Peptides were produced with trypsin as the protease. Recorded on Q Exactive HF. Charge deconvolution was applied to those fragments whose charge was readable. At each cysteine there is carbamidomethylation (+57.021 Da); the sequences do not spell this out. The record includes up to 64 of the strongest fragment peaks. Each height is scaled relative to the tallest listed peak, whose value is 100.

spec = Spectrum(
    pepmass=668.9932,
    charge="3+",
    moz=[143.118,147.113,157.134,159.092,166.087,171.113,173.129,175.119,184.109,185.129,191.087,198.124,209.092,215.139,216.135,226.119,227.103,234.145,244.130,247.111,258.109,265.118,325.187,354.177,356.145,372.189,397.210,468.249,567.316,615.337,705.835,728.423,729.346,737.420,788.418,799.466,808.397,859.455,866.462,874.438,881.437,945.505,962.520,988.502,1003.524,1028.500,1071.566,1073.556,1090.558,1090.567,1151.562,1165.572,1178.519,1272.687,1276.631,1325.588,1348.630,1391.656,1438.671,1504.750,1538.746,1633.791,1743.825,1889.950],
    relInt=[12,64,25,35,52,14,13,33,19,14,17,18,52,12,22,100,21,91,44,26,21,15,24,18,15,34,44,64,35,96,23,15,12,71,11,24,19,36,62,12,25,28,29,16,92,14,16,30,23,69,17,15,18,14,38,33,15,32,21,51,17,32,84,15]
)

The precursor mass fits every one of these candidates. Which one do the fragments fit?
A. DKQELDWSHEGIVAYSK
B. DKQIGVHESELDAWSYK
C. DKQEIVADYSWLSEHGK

A.

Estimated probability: 99%
Fragment matches: 143.12 [int GI-CO]; 147.11 [y1+]; 159.09 [imm(W)]; 171.11 [int GI]; 216.14 [a2+]; 226.12 [b2-H2O+]; 227.10 [b2-NH3+]; 234.15 [y2+]; 244.13 [b2+]; 258.11 [int QE]; 354.18 [b3-H2O+]; 372.19 [b3+]; 397.21 [y3+]; 468.25 [y4+]; 567.32 [y5+]; 729.35 [b6+]; 737.42 [y7+]; 808.40 [y14-H2O++]; 866.46 [y8+]; 881.44 [y15++]; 1003.52 [y9+]; 1090.56 [y10+]; 1276.63 [y11+]; 1325.59 [b11+]; 1391.66 [y12+]; 1438.67 [b12+]; 1504.75 [y13+]; 1633.79 [y14+]; 1743.83 [y15-H2O+]; 1889.95 [y16+]